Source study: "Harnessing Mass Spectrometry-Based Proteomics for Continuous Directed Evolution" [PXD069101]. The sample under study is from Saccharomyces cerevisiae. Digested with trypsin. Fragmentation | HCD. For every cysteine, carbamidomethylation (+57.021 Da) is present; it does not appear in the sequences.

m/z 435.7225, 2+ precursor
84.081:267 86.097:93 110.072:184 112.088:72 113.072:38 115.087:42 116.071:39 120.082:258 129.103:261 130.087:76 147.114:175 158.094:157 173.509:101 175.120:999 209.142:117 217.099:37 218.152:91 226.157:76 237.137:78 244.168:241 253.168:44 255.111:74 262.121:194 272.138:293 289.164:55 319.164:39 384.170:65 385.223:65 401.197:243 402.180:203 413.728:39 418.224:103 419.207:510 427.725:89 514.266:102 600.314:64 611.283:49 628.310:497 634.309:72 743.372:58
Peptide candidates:
1) HVSEVGDK, near certain
Modifications: none
Precursor error: +7.1 ppm
Backbone bonds with an ion: 3 of 7
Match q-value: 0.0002
Protein match: Serine palmitoyltransferase 2 (LCB2, P40970)
Observed mass: 869.430 Da
Interpreted peaks: 84.081 = imm. K-17, 110.072 = imm. H, 129.103 = y1-18, 130.087 = y1-17, 147.114 = y1, 209.142 = a2, 237.137 = b2, 319.164 = y3, 634.309 = y6